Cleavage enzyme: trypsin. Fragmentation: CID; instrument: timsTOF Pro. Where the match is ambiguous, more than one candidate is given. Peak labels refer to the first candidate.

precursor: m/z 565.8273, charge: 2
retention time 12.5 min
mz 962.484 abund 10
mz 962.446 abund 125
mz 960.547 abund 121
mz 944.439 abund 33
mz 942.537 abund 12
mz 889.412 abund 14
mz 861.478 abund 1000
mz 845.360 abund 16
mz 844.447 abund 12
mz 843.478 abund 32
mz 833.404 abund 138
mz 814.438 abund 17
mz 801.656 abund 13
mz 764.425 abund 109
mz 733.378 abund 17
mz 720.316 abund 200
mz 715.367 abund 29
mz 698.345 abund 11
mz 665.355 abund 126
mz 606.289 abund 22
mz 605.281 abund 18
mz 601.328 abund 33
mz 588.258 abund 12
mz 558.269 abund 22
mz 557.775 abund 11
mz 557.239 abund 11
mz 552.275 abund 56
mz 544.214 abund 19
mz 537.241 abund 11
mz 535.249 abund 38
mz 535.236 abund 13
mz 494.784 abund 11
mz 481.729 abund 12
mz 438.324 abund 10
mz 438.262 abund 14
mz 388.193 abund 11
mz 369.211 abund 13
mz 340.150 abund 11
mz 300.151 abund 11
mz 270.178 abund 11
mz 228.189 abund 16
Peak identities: y4 552.275; y5 665.355; y6 764.425; y7 861.478; y8 960.547; b3 270.178; y4-NH3 535.249; y7-NH3 844.447; internal PVIQY 601.328
Proposed sequence: AVVPVIQYNK, probability 0.99
Modifications: none | Formula: C53H87N13O14 | Calculated monoisotopic mass: 1129.6495 Da | Mass error: -8.4 ppm | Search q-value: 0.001 | Measured neutral mass: 1129.640 Da | Cleavage: one end was not made by the enzyme | Residues the ladder does not order: A1-V2, Q7-K10